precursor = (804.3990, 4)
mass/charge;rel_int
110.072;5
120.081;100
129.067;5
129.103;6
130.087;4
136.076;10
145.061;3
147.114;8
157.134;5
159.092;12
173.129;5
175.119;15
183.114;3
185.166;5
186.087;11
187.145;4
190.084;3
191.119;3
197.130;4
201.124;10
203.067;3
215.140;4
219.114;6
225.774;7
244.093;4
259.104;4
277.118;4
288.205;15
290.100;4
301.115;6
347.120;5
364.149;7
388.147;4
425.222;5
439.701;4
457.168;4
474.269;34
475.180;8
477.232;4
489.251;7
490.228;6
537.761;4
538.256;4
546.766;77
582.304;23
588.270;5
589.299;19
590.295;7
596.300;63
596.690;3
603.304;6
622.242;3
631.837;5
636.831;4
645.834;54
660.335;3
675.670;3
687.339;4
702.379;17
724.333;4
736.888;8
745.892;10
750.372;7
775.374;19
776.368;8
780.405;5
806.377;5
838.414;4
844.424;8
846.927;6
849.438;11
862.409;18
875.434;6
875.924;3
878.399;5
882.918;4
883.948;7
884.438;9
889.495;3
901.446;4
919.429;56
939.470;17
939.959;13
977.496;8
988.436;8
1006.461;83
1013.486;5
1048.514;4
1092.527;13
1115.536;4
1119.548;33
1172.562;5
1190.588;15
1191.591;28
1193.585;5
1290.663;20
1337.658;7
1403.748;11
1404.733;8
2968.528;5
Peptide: LTGHGHFVQDVVISSDGQFALSGSWDGELR 55%; LTGHGHFVQDVVLSSDGQFALSGSWDGELR 30%
Leucine and isoleucine cannot be told apart here.
Neutral mass: 3213.567 Da
Peak assignments, taking the likeliest candidate: 110.072 immonium H; 120.081 immonium F; 145.061 int(SG); 159.092 immonium W; 173.129 int(IS-CO); 175.119 y(1); 183.114 int(IS-H2O); 186.087 int(GQ); 187.145 a(2); 191.119 int(FA-CO); 197.130 b(2)-H2O; 201.124 int(IS); 203.067 int(SD); 215.140 b(2); 219.114 int(FA); 244.093 int(QD); 288.205 y(2); 290.100 int(SSD); 301.115 int(DGQ); 347.120 int(SSDG); 388.147 int(SDGQ); 425.222 b(8)++; 474.269 y(4); 489.251 b(9)++; 490.228 int(FVQD); 537.761 b(10)-H2O++; 538.256 b(10)-NH3++; 546.766 b(10)++; 589.299 y(5); 596.300 b(11)++; 603.304 b(6); 636.831 b(12)-H2O++; 645.834 b(12)++; 675.670 b(19)+++; 702.379 b(13)++; 736.888 b(14)-H2O++; 745.892 b(14)++; 750.372 b(7); 775.374 y(6); 780.405 b(15)-H2O++; 838.414 b(16)-NH3++; 846.927 b(16)++; 849.438 b(8); 862.409 y(7); 875.434 b(17)++; 919.429 y(8); 939.470 b(18)++; 977.496 b(9); 1006.461 y(9); 1048.514 b(20)++; 1092.527 b(10); 1119.548 y(10); 1172.562 y(11)-H2O; 1190.588 y(11); 1191.591 b(11); 1290.663 b(12); 1337.658 y(12); 1403.748 b(13)

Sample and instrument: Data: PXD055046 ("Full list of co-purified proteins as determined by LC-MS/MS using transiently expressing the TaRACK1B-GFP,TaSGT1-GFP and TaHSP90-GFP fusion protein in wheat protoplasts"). Taxonomy: Triticum aestivum. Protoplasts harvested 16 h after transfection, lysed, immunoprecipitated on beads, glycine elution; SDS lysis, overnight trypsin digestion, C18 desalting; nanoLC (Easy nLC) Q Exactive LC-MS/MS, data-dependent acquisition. Proteolysis: trypsin. Fragmented by HCD.